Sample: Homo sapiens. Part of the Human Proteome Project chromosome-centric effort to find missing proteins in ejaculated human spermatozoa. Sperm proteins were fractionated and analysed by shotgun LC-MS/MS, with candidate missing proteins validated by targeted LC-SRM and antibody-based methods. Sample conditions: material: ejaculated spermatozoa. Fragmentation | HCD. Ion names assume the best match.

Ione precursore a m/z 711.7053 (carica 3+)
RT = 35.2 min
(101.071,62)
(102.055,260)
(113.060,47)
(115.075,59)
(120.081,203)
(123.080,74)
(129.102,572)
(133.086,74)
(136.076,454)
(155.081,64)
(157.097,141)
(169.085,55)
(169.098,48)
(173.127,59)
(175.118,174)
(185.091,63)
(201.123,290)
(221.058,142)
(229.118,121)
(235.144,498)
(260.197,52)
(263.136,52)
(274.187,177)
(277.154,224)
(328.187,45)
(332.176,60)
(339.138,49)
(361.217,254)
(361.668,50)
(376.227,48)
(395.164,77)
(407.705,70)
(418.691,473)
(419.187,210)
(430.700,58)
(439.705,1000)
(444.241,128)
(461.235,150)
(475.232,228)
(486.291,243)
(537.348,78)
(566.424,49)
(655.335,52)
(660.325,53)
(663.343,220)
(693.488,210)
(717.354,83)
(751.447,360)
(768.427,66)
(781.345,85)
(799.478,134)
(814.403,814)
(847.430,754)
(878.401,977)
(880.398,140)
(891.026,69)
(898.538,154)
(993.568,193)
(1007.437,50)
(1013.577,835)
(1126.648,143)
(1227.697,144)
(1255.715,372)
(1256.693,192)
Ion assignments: 102.06 = immonium E | 136.08 = immonium Y | 155.08 = internal PG | 175.12 = y(1) | 229.12 = internal DL | 235.14 = a(2) | 263.14 = b(2) | 274.19 = y(2) | 328.19 = internal LVD | 361.22 = y(3) | 407.71 = y(8)-CH4SO^2 | 430.70 = y(8)-H2O^2 | 439.71 = y(8)^2 | 537.35 = internal PRAVL | 660.33 = y(6)-CH4SO | 781.35 = y(7) | 799.48 = b(7) | 814.40 = y(8)-CH4SO | 878.40 = y(8) | 898.54 = b(8) | 1007.44 = y(9) | 1013.58 = b(9) | 1126.65 = b(10) | 1227.70 = a(11) | 1255.72 = b(11)
ID: YVPRAVLVDLEPGTM[+15.9949]DSVR
How sure: 99%
Modified residues: oxidation on M15; Molecular formula: C93H153N25O30S; Precursor mass error: +0.2 ppm; Explained intensity: 53%; Bonds covered: 10 of 18; Residues the ladder does not order: Y1-V2, P3-L7, G13-D16
Apparently also in the isolation window: LSKDPNIVIAKMDATANDVPSPYEVR, charge 4, m/z 711.62; its peaks: 201.12 = b(2) | 444.24 = b(4) | 655.34 = b(6) | 663.34 = y(5) | 847.43 = y(7)